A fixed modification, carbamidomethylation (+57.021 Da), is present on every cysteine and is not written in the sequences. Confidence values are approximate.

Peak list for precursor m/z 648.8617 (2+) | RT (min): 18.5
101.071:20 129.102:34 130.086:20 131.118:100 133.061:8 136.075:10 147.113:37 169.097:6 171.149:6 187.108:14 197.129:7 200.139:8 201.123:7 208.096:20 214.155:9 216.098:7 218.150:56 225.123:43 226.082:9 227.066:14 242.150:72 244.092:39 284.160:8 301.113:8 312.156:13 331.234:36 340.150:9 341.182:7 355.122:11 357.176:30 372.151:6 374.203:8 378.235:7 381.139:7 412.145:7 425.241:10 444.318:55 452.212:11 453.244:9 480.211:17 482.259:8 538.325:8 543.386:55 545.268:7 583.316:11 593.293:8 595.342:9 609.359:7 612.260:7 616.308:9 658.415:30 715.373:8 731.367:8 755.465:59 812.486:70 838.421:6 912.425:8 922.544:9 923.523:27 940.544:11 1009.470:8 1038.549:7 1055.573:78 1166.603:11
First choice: LQDQGPDVLLAK (99%)
Elemental formula: C57H97N15O19; Precursor mass error: +0.3 ppm; Intensity explained: 71%; Cleavages seen: 10 of 11; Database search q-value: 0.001; Residues the ladder does not order: L1-Q2
Annotated peaks:
* 101.071 = Imm-Q
* 129.102 = y_1-18
* 130.086 = y_1-17
* 147.113 = y_1
* 200.139 = y_2-18
* 201.123 = y_2-17
* 214.155 = a_2
* 216.098 = QD-28 internal
* 218.150 = y_2
* 225.123 = b_2-17
* 242.150 = b_2
* 244.092 = QD internal
* 301.113 = DQG internal
* 312.156 = PDV internal
* 331.234 = y_3
* 340.150 = b_3-17
* 357.176 = b_3
* 372.151 = QDQ internal
* 378.235 = y_7(2+)
* 425.241 = PDVL internal
* 444.318 = y_4
* 538.325 = PDVLL internal
* 543.386 = y_5
* 583.316 = y_11-18(2+)
* 609.359 = PDVLLA internal
* 658.415 = y_6
* 755.465 = y_7
* 812.486 = y_8
* 923.523 = y_9-17
* 940.544 = y_9
* 1038.549 = y_10-17
* 1055.573 = y_10
* 1166.603 = y_11-17

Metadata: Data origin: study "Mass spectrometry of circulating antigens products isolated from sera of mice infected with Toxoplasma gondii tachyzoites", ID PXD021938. Sample details: organism: Mus musculus infected with Toxoplasma gondii; material: serum; treatment: infection with T. gondii RH tachyzoites; time: 60 h post-infection; extract: immunoprecipitation with anti-ESA mouse serum, SDS-PAGE. The digest was prepared with trypsin. Measurements were performed with Q Exactive HF as the instrument.